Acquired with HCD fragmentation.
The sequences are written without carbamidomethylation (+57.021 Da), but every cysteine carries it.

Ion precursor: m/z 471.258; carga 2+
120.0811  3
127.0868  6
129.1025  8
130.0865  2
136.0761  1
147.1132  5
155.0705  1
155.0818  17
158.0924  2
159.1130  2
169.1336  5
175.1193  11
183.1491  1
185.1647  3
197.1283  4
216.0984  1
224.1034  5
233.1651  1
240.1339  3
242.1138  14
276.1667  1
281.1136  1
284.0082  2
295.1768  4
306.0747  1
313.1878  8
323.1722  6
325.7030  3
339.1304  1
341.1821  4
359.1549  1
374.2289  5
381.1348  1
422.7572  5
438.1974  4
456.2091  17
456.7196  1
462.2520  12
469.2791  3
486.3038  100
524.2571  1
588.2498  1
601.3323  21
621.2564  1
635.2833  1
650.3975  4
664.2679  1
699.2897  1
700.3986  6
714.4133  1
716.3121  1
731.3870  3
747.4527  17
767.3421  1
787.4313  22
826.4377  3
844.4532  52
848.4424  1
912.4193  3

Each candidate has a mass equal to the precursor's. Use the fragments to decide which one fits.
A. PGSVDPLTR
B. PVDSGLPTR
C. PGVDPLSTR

A.

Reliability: confident, 99%
Ions assigned: y4 at 486.30 | y8 at 844.45 | y7 at 787.43 | y5 at 601.33 | b5 at 456.21 | b2 at 155.08 | b3 at 242.11 | precursor-H2O²⁺ at 462.25 | y1 at 175.12 | a4 at 313.19 | b4-H2O at 323.17 | y6 at 700.40 | a2 at 127.09 | b3-H2O at 224.10 | b5-H2O at 438.20 | b4 at 341.18 | y4-NH3 at 469.28 | y8-H2O at 826.44 | y1-NH3 at 158.09 | y2 at 276.17 | int GSVD at 359.15